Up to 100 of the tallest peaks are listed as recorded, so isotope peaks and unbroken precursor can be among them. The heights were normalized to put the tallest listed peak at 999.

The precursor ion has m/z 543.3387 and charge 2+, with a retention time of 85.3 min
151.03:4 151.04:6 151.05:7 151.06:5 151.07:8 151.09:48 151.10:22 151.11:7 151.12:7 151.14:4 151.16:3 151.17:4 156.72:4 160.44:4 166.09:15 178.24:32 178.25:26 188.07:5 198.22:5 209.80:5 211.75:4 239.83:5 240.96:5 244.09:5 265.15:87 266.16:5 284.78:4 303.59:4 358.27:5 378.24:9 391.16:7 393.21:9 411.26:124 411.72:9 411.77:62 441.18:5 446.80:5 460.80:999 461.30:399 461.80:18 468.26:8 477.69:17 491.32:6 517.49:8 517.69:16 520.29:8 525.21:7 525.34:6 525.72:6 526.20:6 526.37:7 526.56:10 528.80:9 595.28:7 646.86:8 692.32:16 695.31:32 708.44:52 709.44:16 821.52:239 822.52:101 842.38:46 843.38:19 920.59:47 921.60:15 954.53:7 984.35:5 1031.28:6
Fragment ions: 166.09 = y1 | 265.15 = y2 | 266.16 = y2 M+1 | 378.24 = y3 | 411.26 = b7 2+ | 411.77 = b7 2+ M+1 | 460.80 = b8 2+ | 461.30 = b8 2+ M+1 | 461.80 = b8 2+ M+2 | 708.44 = b6 | 709.44 = b6 M+1 | 821.52 = b7 | 822.52 = b7 M+1 | 920.59 = b8 | 921.60 = b8 M+1
Assignment: RAPARRLVF (probable, 90%)
Elemental formula: C49H84N18O10
Monoisotopic mass: 1084.6618 Da
Mass error: +1.0 ppm
Backbone bonds with an ion: 3 of 8
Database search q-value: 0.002
Protein match: PDZ domain-containing protein GIPC2 (GIPC2, Q8TF65)
Location: 36-44
Organism: Homo sapiens
Measured neutral mass: 1084.663 Da
Residues the ladder does not order: R1-R6

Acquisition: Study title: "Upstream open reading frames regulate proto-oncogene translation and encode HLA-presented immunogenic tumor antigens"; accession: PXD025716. organism=Homo sapiens. Proteolytic digestion was not part of the sample preparation. Dissociation method: CID.